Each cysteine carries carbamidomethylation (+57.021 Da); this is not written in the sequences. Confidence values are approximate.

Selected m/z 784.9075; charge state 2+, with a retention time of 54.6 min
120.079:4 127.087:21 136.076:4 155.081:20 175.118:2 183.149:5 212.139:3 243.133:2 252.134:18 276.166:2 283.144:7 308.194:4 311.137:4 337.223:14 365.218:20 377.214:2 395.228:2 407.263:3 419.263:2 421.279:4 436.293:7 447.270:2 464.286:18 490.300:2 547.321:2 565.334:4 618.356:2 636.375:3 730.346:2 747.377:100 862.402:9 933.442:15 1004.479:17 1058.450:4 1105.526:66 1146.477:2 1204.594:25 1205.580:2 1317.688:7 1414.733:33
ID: GPPLVTAADPSWTTR
Probability: 99%
PTMs: none; Calculated mass: 1567.7995 Da; Precursor error: +0.6 ppm; Matched intensity: 90%; Bonds covered: 11 of 14; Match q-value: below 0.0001; Protein match: 37S ribosomal protein rsm22 (SMACR_09106, A0A8S8ZEF1); Protein's organism: Sordaria macrospora; Precursor neutral mass: 1567.800 Da
Peak annotations: 127.087 a2; 155.081 b2; 175.118 y1; 252.134 b3; 276.166 y2; 308.194 int(PPL); 337.223 a4; 365.218 b4; 377.214 y3; 407.263 int(PPLV); 436.293 a5; 464.286 b5; 547.321 b6-H2O; 565.334 b6; 618.356 b7-H2O; 636.375 b7; 730.346 y6-NH3; 747.377 y6; 862.402 y7; 933.442 y8; 1004.479 y9; 1105.526 y10; 1204.594 y11; 1317.688 y12; 1414.733 y13

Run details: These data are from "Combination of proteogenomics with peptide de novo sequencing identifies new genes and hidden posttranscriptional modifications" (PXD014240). Sampled organism(s): Sordaria macrospora. Recorded for this sample: strain: R19027 (wild type); genotype: wild type; genome: PRJNA391581; material: mycelium; time: 7 days; medium: BMM liquid medium; method: trypsin digestion, pH 8. Protein digestion was performed with trypsin.